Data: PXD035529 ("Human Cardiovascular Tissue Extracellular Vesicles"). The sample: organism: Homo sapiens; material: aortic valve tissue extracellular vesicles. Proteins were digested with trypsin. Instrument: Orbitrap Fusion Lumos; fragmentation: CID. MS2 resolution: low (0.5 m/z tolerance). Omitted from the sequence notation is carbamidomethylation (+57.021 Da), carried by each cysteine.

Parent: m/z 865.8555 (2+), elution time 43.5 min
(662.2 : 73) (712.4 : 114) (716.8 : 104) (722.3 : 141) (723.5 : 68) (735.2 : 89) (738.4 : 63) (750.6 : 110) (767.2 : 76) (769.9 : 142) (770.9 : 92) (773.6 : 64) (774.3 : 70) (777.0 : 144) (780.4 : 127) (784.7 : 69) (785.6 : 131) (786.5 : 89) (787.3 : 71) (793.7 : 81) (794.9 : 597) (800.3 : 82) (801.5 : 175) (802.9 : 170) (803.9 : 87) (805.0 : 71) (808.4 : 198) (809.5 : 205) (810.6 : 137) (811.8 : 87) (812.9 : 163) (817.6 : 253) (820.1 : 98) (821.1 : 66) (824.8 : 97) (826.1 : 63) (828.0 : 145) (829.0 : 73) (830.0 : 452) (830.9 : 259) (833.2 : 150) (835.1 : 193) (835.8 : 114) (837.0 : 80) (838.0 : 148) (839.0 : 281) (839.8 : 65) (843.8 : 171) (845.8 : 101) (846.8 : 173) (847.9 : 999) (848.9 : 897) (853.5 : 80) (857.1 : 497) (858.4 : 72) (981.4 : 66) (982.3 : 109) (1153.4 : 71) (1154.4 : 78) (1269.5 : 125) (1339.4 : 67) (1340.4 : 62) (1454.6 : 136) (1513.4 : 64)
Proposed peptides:
1. IYDADGDGDFDVDDAK: 70%
Neutral mass: 1729.696 Da
Annotated peaks:
857.1 → prec-H2O^2
809.5 → y7 or y15^2
722.3 → a7
1454.6 → y14
662.2 → y6
1153.4 → y11
1339.4 → y13
981.4 → y9
1513.4 → b14
1340.4 → y13 iso1